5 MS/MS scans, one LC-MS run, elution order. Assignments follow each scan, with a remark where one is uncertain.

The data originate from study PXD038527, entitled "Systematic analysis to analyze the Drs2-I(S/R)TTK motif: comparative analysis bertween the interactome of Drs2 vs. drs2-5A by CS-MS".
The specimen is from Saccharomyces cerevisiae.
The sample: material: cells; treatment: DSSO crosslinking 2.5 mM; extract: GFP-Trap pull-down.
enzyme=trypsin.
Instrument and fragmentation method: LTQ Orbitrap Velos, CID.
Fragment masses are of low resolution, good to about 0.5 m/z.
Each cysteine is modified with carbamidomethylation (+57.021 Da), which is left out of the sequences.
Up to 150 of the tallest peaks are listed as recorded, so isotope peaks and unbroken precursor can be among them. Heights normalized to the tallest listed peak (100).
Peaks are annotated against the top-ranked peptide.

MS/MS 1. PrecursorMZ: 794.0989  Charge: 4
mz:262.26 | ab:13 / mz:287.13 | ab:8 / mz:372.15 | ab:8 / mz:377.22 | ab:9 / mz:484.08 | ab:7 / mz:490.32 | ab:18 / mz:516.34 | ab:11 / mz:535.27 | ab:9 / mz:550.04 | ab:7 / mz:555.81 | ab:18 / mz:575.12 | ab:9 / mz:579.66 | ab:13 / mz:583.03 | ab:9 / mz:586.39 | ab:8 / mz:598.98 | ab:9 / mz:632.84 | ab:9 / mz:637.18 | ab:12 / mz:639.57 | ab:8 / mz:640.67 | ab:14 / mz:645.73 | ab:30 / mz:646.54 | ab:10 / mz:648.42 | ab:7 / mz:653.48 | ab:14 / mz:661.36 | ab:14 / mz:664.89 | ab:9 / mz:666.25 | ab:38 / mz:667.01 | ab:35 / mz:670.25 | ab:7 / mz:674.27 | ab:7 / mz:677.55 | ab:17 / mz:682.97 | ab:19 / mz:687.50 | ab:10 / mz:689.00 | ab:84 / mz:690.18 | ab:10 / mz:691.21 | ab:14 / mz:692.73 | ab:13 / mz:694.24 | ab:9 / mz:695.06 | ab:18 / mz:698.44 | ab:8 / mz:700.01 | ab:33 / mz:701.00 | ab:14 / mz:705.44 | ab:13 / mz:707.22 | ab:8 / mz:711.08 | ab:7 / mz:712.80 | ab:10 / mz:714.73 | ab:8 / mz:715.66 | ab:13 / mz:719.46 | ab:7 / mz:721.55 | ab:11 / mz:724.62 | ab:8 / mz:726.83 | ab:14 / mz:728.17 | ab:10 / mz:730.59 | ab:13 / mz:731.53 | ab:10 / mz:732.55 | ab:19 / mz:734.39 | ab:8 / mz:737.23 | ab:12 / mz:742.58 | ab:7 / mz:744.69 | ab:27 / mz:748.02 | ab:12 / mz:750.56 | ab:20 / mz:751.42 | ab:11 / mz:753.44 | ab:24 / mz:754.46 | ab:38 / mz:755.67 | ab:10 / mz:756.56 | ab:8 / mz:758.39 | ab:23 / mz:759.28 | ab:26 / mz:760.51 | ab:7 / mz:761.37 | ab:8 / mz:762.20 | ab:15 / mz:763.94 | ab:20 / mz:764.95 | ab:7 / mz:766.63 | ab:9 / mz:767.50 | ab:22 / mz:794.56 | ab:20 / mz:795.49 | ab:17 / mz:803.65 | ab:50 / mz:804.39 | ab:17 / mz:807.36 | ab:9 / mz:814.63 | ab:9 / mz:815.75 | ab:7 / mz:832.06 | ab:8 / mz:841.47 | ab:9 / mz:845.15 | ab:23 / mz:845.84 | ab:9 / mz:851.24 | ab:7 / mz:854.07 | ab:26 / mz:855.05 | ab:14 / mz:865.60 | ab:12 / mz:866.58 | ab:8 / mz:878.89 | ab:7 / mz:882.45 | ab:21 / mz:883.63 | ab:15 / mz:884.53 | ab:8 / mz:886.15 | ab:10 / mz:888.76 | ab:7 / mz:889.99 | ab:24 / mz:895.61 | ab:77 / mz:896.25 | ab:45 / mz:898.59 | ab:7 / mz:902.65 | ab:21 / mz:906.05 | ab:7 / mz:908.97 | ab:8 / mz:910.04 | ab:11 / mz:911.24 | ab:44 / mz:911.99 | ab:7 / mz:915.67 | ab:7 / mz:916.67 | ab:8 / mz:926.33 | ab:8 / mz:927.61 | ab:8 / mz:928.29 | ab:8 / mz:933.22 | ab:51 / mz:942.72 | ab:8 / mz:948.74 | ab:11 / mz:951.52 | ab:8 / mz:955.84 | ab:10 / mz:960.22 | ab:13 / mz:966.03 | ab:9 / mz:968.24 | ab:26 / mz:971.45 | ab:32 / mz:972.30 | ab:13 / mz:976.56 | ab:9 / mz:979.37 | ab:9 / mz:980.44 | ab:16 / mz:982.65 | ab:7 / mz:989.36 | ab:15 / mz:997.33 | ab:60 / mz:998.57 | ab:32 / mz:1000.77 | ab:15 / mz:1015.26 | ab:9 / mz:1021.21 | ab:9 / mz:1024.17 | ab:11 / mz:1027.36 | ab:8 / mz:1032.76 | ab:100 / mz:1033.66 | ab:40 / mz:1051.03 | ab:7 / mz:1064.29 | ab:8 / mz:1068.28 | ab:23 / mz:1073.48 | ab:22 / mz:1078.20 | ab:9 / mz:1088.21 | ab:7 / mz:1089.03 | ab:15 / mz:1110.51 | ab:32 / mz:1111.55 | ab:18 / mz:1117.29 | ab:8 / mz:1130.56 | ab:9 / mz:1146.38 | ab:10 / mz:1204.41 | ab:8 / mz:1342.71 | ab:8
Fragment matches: 262.26 -> y2 +SR, 377.22 -> y3 +D, 490.32 -> y4 +L, 653.48 -> y5 +Y, 767.50 -> y6 +N, 882.45 -> y7 +D, 997.33 -> y8 +D, 1110.51 -> y9 +L, 734.39 -> y12²⁺ +NNE, 661.36 -> b11²⁺, 803.65 -> b14²⁺ +NAV, 854.07 -> b15²⁺ +T, 911.24 -> b16²⁺ +N, 968.24 -> b17²⁺ +N, 645.73 -> b17³⁺, 1032.76 -> b18²⁺ +E, 689.00 -> b18³⁺, 1089.03 -> b19²⁺ +L, 1342.71 -> b23²⁺, 895.61 -> b23³⁺, 933.22 -> b24³⁺ +L, 971.45 -> b25³⁺ +D, 883.63 -> y7 isotope, 1111.55 -> y9 isotope
First choice: KGPESFEMN(+0.98)HYNAVTNNELDDNYLDSR
ID confidence: more likely than not, 75%
Next best: KGPESFEMNHYN(+0.98)AVTNNELDDNYLDSR - less likely, 5%

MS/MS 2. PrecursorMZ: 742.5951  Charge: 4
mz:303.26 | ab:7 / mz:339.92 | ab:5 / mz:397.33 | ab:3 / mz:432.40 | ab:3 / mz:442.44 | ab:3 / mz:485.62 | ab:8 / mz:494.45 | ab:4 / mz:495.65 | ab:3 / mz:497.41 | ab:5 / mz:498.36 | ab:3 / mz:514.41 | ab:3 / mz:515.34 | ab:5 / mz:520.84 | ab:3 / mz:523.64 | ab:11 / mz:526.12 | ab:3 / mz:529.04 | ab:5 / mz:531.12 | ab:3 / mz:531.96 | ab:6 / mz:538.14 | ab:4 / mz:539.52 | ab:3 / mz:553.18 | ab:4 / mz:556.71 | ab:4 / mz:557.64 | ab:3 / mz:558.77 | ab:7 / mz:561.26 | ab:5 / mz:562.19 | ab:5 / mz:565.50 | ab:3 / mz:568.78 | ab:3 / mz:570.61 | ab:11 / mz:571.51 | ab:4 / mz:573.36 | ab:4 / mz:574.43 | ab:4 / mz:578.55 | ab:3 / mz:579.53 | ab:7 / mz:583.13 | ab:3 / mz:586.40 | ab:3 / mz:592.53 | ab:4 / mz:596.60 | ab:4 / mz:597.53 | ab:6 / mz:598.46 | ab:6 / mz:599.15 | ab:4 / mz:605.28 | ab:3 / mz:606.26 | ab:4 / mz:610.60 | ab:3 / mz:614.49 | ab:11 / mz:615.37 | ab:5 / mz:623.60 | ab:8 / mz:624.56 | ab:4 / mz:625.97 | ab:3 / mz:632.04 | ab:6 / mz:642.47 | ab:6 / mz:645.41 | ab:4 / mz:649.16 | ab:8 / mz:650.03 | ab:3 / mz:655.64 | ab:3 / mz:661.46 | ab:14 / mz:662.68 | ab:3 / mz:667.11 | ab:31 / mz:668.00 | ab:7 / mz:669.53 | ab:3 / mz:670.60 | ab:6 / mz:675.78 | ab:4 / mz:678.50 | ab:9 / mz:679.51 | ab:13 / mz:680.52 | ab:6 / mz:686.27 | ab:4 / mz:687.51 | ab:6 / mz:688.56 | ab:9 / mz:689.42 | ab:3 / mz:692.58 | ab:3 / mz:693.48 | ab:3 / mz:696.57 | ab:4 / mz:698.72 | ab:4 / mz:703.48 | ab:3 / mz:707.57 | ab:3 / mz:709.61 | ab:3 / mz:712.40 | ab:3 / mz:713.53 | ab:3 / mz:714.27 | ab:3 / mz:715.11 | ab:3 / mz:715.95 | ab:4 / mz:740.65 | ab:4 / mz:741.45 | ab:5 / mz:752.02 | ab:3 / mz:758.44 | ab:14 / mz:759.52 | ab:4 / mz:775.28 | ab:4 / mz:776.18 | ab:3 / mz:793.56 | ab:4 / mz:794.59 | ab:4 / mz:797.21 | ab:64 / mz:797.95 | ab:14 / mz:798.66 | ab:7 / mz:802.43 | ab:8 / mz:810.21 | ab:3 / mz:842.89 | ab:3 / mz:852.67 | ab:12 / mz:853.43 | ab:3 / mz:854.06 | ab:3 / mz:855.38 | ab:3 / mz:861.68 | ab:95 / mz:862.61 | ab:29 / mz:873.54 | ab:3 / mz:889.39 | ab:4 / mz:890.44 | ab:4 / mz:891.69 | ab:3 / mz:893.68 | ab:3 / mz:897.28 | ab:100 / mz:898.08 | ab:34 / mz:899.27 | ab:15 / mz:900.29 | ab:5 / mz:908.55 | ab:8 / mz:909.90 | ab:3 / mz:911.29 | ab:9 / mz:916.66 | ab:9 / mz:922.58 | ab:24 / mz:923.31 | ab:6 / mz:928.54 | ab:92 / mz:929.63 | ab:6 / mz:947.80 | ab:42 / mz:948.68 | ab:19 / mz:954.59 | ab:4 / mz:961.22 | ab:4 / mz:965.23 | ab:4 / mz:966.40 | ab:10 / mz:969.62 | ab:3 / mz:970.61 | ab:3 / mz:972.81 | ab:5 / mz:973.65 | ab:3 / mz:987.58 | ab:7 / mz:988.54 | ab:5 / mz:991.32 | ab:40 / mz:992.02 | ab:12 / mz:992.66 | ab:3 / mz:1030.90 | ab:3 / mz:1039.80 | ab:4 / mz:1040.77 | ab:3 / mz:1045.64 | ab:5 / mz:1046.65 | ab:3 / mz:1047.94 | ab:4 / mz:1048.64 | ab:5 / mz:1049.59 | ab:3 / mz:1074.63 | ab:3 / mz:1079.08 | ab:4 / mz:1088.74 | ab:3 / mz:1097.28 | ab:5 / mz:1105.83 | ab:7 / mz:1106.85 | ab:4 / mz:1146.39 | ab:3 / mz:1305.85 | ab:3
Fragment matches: 303.26 -> y2 +KR, 678.50 -> y5 +FVE, 908.55 -> y7 +DD, 523.64 -> y8²⁺ +H, 667.11 -> y11²⁺ +SEA, 797.21 -> y13²⁺ +IF, 861.68 -> y14²⁺ +E, 897.28 -> y15²⁺ +A, 947.80 -> y16²⁺ +T, 991.32 -> y17²⁺ +S, 928.54 -> y24³⁺, 966.40 -> y25³⁺ +N, 758.44 -> b7, 688.56 -> b13²⁺, 679.51 -> b13-H2O²⁺, 661.46 -> y5-NH3 or y17³⁺, 759.52 -> b7 isotope
First choice: ANSDKELN(+0.98)NSTAEIFSEAHDDFVEKR
ID confidence: about even, 55%
Next best: ANSDKELNN(+0.98)STAEIFSEAHDDFVEKR - less likely, 20%; AN(+0.98)SDKELNNSTAEIFSEAHDDFVEKR - less likely, 10%

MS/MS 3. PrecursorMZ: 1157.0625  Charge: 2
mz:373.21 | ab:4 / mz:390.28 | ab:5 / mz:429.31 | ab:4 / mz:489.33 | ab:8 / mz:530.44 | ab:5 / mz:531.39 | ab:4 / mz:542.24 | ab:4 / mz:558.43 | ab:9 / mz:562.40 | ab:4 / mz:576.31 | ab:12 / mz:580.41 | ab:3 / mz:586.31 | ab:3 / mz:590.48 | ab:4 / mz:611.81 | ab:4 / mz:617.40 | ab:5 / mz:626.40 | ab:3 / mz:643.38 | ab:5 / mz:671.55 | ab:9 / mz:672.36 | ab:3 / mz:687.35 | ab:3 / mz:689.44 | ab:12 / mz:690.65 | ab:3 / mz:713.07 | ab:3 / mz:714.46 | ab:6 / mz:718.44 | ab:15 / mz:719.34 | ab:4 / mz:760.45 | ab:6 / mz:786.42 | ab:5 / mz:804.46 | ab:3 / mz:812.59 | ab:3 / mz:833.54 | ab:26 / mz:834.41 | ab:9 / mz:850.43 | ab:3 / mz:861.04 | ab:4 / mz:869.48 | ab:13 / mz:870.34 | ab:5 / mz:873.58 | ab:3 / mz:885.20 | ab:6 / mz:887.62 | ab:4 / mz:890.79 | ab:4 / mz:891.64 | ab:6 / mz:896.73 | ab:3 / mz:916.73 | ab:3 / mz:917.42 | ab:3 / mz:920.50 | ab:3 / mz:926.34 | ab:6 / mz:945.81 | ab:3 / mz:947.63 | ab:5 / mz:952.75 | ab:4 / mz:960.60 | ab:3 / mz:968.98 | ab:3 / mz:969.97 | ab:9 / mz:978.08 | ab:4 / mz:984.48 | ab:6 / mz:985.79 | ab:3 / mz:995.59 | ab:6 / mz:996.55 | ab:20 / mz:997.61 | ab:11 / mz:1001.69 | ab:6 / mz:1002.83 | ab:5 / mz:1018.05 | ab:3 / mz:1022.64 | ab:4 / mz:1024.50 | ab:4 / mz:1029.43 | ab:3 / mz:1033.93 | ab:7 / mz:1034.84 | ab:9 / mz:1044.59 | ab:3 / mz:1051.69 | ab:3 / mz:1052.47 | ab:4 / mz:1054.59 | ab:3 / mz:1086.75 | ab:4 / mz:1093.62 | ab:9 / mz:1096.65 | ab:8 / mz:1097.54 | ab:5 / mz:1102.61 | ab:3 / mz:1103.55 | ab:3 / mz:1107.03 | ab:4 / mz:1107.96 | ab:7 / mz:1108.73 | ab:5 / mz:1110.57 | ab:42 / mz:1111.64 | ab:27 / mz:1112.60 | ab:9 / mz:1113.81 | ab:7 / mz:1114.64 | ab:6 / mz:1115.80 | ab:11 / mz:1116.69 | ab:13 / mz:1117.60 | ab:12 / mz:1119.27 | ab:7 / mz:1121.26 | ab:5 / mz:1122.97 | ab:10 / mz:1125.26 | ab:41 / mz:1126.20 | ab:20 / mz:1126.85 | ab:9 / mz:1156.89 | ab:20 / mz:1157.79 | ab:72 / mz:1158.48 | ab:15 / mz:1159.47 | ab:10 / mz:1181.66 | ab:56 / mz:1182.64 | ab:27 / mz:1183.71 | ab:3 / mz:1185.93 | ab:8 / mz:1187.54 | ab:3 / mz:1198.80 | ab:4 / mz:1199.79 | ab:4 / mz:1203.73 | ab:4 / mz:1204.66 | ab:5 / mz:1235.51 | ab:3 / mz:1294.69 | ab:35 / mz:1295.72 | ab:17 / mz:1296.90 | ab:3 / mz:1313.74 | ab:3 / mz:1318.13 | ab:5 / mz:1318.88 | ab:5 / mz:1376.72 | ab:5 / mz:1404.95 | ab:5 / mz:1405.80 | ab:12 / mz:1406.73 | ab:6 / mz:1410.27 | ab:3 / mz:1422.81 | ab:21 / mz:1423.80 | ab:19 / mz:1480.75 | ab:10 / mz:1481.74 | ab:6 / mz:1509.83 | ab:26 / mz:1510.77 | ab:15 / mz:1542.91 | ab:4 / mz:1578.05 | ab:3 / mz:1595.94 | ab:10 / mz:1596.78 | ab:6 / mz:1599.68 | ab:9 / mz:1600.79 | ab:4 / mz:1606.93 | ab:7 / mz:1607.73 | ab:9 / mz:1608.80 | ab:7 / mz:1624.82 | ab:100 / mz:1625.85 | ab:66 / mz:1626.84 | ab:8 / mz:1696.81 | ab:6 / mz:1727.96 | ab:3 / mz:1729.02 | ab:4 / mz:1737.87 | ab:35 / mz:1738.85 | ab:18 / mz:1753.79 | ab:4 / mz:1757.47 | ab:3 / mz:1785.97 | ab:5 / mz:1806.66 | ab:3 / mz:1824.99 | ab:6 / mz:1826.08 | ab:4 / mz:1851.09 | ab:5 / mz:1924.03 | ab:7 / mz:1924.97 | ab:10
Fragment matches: 390.28 -> y3 +QDK, 489.33 -> y4 +V, 617.40 -> y5 +Q, 718.44 -> y6 +T, 833.54 -> y7 +D, 996.55 -> y8 +Y, 1110.57 -> y9 +N, 1181.66 -> y10 +A, 1294.69 -> y11 +L, 1422.81 -> y12 +Q, 1509.83 -> y13 +S, 1624.82 -> y14 +N(+0.98), 1737.87 -> y15 +I, 869.48 -> y15²⁺, 576.31 -> b5, 689.44 -> b6 +I, 804.46 -> b7 +N(+0.98), 891.64 -> b8 +S, 1203.73 -> b11 +QLA, 1480.75 -> b13 +NY, 1595.94 -> b14 +D, 1696.81 -> b15 +T, 1824.99 -> b16 +Q, 1924.03 -> b17 +V, 373.21 -> y3-NH3, 1093.62 -> y9-NH3, 1405.80 -> y12-NH3, 1607.73 -> y14-NH3, 558.43 -> b5-H2O, 671.55 -> b6-H2O, 786.42 -> b7-H2O, 873.58 -> b8-H2O, 672.36 -> b6-H2O isotope, 719.34 -> y6 isotope, 834.41 -> y7 isotope, 997.61 -> y8 isotope, 1111.64 -> y9 isotope, 1182.64 -> y10 isotope, 1295.72 -> y11 isotope, 1406.73 -> y12-NH3 isotope, 1423.80 -> y12 isotope, 1481.74 -> b13 isotope, 1510.77 -> y13 isotope, 1596.78 -> b14 isotope, 1608.80 -> y14-NH3 isotope, 1625.85 -> y14 isotope, 1738.85 -> y15 isotope, 1826.08 -> b16 isotope
First choice: VFESLIN(+0.98)SQLANYDTQVQDK
ID confidence: about even, 55%
Next best: VFESLINSQ(+0.98)LANYDTQVQDK - less likely, 35%

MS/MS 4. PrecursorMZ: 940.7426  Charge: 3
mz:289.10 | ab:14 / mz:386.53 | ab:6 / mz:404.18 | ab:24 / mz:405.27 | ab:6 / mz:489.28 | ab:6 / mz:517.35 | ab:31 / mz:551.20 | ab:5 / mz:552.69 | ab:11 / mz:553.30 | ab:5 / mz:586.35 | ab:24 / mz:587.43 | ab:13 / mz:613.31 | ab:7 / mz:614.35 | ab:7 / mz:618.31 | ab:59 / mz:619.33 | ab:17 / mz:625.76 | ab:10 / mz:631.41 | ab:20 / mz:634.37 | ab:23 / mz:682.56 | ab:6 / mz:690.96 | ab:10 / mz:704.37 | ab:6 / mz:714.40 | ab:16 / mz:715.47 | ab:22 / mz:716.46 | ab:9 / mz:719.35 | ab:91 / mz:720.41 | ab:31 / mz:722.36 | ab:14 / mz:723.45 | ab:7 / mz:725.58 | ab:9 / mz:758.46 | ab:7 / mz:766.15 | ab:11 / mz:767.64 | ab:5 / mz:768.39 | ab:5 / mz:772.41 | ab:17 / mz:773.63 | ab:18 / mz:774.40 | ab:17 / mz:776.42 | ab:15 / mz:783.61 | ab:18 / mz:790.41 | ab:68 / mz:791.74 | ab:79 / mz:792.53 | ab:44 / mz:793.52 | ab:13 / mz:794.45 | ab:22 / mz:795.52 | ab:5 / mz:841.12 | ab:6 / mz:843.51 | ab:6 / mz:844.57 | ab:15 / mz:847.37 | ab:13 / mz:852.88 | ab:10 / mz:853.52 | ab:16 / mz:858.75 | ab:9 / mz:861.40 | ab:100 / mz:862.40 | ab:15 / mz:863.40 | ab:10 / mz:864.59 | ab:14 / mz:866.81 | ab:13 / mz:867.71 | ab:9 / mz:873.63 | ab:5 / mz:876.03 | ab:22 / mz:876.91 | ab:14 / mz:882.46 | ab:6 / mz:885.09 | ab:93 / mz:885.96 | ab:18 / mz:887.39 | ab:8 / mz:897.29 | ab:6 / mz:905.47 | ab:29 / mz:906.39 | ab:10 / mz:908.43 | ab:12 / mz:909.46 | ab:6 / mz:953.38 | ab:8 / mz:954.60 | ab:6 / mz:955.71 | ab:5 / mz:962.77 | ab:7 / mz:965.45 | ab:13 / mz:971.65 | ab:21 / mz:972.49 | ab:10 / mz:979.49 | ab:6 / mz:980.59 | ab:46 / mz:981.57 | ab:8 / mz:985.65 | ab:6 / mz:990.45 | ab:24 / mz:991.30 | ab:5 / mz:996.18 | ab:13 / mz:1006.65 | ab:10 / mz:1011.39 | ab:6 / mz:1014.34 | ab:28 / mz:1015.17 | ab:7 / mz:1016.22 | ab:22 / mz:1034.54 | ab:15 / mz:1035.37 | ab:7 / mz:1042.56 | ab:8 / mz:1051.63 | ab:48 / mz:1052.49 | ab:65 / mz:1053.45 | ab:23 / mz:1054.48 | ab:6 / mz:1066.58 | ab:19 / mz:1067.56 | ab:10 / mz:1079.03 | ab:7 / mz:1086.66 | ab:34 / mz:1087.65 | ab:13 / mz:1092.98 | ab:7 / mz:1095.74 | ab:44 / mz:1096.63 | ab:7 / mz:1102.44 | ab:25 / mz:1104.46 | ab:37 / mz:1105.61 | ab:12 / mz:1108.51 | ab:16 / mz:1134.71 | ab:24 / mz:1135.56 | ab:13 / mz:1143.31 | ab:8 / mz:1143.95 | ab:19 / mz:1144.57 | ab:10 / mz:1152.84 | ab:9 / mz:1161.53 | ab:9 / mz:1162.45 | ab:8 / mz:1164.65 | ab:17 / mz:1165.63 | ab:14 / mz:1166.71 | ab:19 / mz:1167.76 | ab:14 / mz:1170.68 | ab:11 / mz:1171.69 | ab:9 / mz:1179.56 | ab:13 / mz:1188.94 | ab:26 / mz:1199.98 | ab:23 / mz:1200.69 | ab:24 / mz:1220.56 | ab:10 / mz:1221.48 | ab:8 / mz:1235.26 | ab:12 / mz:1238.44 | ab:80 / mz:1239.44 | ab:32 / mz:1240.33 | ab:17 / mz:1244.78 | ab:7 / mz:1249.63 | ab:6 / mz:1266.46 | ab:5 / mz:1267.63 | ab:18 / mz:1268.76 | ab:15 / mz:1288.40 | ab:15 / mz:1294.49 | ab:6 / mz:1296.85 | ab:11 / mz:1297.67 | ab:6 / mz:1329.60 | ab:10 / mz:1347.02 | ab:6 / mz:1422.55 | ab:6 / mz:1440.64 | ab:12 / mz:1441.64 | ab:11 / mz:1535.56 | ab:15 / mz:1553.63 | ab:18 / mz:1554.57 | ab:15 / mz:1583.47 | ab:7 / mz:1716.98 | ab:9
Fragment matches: 289.10 -> y2 +NR, 404.18 -> y3 +D, 517.35 -> y4 +L, 618.31 -> y5 +T, 719.35 -> y6 +T, 790.41 -> y7 +A, 861.40 -> y8 +A, 990.45 -> y9 +E, 1104.46 -> y10 +N, 1267.63 -> y11 +Y, 634.37 -> y11²⁺, 690.96 -> y12²⁺ +I, 791.74 -> y14²⁺ +N(+0.98)S, 885.09 -> y15²⁺ +W, 1095.74 -> y18²⁺ +YEE, 1296.85 -> y22²⁺, 794.45 -> b7, 1052.49 -> b9 +EE, 1238.44 -> b10 +W, 1553.63 -> b13 +N(+0.98)SI, 858.75 -> b14²⁺ +Y, 980.59 -> b16²⁺ +NE, 1051.63 -> b18²⁺ +AA, 1102.44 -> b19²⁺ +T, 1266.46 -> b22²⁺ +TLD, 772.41 -> y7-H2O, 843.51 -> y8-H2O, 1249.63 -> y11-H2O, 1086.66 -> y18-H2O²⁺, 613.31 -> b6-H2O, 1422.55 -> b12-H2O, 1535.56 -> b13-H2O, 768.39 -> b13-H2O²⁺, 1042.56 -> b18-H2O²⁺, 1092.98 -> b19-H2O²⁺, 405.27 -> y3 isotope, 619.33 -> y5 isotope, 720.41 -> y6 isotope, 795.52 -> b7 isotope, 862.40 -> y8 isotope, 991.30 -> y9 isotope, 1053.45 -> b9 isotope, 1105.61 -> y10 isotope, 1239.44 -> b10 isotope, 1268.76 -> y11 isotope, 1554.57 -> b13 isotope
First choice: DISEGEYEEWN(+0.98)SIYNEAATTLDNR
ID confidence: highly likely, 95%
Formula: C120H174N30O49
Theoretical neutral mass: 2819.2046 Da
Precursor error: +0.5 ppm
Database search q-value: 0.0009

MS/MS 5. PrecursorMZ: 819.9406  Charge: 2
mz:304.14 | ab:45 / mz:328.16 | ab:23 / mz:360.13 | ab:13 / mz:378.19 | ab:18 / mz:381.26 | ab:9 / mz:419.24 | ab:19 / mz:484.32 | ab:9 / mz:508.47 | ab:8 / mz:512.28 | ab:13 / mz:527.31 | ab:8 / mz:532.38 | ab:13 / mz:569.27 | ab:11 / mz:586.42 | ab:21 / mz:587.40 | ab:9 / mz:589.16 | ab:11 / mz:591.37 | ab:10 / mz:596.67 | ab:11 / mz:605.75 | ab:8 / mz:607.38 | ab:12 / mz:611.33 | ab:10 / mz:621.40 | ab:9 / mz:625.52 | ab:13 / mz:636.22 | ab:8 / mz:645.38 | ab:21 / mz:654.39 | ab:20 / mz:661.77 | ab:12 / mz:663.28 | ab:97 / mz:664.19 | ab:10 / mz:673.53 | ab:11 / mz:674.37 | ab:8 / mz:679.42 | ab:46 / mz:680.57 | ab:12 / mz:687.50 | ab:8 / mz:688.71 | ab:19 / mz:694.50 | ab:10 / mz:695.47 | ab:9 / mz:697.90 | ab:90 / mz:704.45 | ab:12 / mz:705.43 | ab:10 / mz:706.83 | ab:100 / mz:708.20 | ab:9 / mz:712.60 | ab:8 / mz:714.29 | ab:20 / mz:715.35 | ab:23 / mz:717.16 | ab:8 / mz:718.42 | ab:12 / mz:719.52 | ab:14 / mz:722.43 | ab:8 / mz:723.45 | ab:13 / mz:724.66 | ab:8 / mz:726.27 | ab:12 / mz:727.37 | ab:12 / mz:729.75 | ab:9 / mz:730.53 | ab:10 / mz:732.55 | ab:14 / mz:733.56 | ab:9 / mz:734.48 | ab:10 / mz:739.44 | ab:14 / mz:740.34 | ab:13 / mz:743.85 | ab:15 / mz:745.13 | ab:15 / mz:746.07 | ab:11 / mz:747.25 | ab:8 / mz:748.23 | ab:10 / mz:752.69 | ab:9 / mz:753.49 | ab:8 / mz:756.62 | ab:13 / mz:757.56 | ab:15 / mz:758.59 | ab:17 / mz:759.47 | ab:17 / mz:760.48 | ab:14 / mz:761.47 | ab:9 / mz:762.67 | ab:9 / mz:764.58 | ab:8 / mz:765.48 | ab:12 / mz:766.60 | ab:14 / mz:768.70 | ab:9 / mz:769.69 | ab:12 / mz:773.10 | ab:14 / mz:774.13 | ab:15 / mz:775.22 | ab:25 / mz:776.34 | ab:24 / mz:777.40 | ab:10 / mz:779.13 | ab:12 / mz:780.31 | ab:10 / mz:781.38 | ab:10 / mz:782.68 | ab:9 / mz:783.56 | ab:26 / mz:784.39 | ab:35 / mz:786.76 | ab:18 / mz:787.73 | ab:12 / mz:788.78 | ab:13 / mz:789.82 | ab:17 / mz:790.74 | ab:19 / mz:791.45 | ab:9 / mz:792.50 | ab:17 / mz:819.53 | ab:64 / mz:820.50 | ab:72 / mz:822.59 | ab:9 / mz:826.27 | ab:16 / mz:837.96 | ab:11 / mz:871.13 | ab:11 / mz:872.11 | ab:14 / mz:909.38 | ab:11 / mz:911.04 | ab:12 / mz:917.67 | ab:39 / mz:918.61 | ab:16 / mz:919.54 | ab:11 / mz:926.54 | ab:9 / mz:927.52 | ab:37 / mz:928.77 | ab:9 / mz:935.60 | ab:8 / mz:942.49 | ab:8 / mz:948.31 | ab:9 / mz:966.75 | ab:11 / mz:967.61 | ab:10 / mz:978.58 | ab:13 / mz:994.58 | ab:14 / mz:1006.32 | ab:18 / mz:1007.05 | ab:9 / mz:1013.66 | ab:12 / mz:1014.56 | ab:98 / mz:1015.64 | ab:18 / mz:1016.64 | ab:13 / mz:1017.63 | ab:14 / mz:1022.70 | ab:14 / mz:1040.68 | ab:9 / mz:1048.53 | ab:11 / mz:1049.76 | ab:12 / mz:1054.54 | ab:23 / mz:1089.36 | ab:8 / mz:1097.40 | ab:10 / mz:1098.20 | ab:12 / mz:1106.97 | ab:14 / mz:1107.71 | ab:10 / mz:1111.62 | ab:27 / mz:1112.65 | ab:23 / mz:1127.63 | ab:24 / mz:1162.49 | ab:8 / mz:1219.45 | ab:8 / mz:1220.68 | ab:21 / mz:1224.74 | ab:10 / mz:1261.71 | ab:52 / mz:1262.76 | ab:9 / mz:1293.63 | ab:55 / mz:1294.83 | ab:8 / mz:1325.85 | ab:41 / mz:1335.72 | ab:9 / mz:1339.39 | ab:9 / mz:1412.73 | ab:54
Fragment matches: 304.14 -> y2 +ER, 419.24 -> y3 +N(+0.98), 532.38 -> y4 +I, 679.42 -> y5 +F, 927.52 -> y7 +TF, 1014.56 -> y8 +S, 1127.63 -> y9 +L, 1325.85 -> y11 +PT, 663.28 -> y11²⁺, 1412.73 -> y12 +S, 706.83 -> y12²⁺, 512.28 -> b5, 625.52 -> b6 +L, 1107.71 -> b10, 1220.68 -> b11 +I, 1335.72 -> b12 +N(+0.98), 607.38 -> b6-H2O, 694.50 -> b7-H2O, 942.49 -> b9-H2O, 484.32 -> a5, 680.57 -> y5 isotope, 1015.64 -> y8 isotope
First choice: ILSPTLSTFFIN(+0.98)ER
ID confidence: almost certain, 98%
Formula: C76H119N17O23
Theoretical neutral mass: 1637.8665 Da
Precursor error: +0.1 ppm
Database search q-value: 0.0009